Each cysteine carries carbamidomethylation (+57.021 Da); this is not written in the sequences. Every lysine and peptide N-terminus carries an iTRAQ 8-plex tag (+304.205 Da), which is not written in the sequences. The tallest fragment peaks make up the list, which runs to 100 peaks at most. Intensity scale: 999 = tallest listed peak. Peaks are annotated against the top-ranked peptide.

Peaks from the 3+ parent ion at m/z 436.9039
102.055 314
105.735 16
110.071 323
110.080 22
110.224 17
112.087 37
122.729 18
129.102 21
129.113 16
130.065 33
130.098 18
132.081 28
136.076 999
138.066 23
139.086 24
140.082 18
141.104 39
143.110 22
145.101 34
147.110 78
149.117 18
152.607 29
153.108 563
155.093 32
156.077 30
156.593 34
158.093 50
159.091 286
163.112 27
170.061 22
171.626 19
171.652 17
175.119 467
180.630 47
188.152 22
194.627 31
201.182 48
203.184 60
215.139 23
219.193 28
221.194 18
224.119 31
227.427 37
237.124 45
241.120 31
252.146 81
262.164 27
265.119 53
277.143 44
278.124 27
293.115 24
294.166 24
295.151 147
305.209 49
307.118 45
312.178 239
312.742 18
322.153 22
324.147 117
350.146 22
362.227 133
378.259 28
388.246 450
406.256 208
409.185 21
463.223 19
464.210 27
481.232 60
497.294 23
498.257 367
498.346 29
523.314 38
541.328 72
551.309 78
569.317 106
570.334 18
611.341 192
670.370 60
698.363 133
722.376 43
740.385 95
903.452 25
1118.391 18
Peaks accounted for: 175.12 y1, 312.18 y2, 156.59 y2^2, 498.26 y3, 611.34 y4, 740.39 y5, 903.45 y6, 406.26 b1, 698.36 b3, 158.09 y1-NH3, 294.17 y2-H2O, 295.15 y2-NH3, 481.23 y3-NH3, 241.12 y3-NH3^2, 722.38 y5-H2O, 551.31 b2-H2O, 541.33 a2, 670.37 a3, 265.12 int(YE-CO), 293.12 int(YE), 324.15 int(WH), 102.06 imm. E, 110.07 imm. H, 112.09 imm. R-NH3, 129.11 imm. R, 136.08 imm. Y, 159.09 imm. W
Ranking:
1. TYEIWHR	high
Mods: only the fixed ones
Elemental formula: C54[13C]7H89N16[15N]O15
Precursor error: -2.3 ppm
Intensity explained: 62%
Backbone bonds with an ion: 6 of 6
Observed mass: 1307.690 Da
Residues whose order the peaks leave open: none

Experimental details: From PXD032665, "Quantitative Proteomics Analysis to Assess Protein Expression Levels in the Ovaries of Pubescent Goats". Sample species: Capra hircus. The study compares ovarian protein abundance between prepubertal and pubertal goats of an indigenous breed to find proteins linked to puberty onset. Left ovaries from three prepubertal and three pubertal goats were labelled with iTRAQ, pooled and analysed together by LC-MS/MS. Sample details: strain: Anhui white goat; material: ovary; itraq mix: prepubertal and pubertal ovaries. Protein cleavage by trypsin. Tandem mass spectra were obtained on Q Exactive HF.